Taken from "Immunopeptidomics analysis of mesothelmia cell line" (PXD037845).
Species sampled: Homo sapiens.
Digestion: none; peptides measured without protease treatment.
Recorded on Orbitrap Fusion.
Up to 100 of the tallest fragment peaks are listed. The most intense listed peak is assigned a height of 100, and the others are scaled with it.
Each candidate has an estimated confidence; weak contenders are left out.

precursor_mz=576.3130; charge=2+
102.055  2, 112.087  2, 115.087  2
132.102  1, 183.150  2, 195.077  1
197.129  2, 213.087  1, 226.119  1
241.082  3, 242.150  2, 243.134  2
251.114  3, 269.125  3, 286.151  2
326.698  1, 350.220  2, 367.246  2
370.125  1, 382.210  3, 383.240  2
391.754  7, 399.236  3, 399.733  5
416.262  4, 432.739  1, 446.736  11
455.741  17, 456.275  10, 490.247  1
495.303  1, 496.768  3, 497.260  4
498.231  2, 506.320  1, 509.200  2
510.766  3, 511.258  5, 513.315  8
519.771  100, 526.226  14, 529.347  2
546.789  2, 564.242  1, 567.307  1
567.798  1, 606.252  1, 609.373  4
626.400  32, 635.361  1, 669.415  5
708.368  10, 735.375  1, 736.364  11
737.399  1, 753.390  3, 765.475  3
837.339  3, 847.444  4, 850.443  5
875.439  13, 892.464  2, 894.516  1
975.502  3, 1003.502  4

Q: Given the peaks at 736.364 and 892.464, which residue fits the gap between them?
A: The two peaks differ by 156.100; this matches arginine (R), residue mass 156.101.

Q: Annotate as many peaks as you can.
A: 102.055 immonium E; 112.087 immonium R-NH3; 132.102 y1+; 213.087 a2+; 241.082 b2+; 242.150 y2-H2O+; 243.134 y2-NH3+; 367.246 RPI internal; 370.125 b3+; 383.240 y6-NH3++; 391.754 y6++; 399.236 y3-NH3+; 416.262 y3+; 446.736 b7++; 456.275 y7++; 495.303 PIRQ internal; 498.231 a4+; 509.200 b4-NH3+; 510.766 b8++; 526.226 b4+; 529.347 y4+; 567.307 precursor-H2O++; 567.798 precursor-NH3++; 606.252 b5-NH3+; 609.373 y5-NH3+; 626.400 y5+; 708.368 a6+; 736.364 b6+; 765.475 y6-NH3+; 875.439 b7-NH3+; 892.464 b7+; 894.516 y7-NH3+; 1003.502 b8-NH3+

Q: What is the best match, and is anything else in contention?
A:
1. (pyro)-QEERPIRQI [0.99]